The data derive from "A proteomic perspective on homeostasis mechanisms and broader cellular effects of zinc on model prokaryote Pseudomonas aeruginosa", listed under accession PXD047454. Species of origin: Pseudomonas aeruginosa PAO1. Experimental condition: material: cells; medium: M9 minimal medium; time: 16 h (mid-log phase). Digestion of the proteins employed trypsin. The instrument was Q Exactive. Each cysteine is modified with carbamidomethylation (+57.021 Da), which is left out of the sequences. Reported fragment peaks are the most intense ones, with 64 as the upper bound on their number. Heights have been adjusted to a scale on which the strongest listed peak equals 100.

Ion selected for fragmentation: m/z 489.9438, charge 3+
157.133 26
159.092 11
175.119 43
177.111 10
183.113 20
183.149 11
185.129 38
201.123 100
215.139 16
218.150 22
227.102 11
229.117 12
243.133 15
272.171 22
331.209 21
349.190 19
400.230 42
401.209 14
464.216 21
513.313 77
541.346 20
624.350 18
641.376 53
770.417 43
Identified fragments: 272.171 -> y2, 400.230 -> y3, 513.313 -> y4, 641.376 -> y5, 770.417 -> y6, 185.129 -> b2, 624.350 -> y5-NH3, 157.133 -> a2, 215.139 -> LE-CO internal, 243.133 -> LE internal
Sequence: LALESALEQLQRP
Confidence in the match: 99%
Modifications: none
Molecular formula: C64H110N18O21
Theoretical neutral mass: 1466.8093 Da
Share of listed intensity explained: 51%
Bond coverage: 6 of 12
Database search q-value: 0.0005
Protein: 3-dehydroquinate dehydratase 1 (aroQ1, O30557)
Residues: 135-147
Neutral mass: 1466.810 Da